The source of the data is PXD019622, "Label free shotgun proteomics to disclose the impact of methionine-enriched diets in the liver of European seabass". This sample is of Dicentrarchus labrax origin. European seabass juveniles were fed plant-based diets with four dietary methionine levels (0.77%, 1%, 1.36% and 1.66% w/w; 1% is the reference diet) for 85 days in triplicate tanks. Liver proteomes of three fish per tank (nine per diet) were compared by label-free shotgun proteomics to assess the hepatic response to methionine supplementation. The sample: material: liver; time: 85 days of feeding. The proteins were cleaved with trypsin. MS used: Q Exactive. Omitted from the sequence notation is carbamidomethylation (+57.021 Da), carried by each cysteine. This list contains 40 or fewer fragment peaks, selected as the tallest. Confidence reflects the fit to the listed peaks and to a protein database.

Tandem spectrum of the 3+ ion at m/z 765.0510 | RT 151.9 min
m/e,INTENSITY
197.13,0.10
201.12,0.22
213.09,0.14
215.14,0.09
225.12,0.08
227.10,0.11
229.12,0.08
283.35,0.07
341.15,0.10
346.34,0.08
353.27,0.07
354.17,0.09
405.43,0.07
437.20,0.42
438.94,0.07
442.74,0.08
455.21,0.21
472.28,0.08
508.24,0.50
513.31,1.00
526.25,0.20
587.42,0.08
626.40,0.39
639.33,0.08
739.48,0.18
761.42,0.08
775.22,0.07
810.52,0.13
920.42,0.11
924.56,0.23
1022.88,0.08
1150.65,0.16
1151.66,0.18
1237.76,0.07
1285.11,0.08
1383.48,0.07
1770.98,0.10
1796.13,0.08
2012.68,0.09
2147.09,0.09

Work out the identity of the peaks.
* 197.13 = a2
* 213.09 = DP internal
* 225.12 = b2
* 227.10 = PE internal
* 341.15 = PEN internal
* 354.17 = b3
* 437.20 = b4-H2O
* 455.21 = b4
* 508.24 = b5-H2O
* 513.31 = y5
* 526.25 = b5
* 626.40 = y6
* 639.33 = b6
* 739.48 = y7
* 810.52 = y8
* 924.56 = y9
* 1150.65 = y11
* 1151.66 = y11 M+1

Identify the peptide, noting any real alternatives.
(-17.03)-QLETALEEMDPENALLPAGLR [99%]

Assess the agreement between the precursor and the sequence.
That is an error of +0.2 ppm, since the calculated m/z is 765.0509.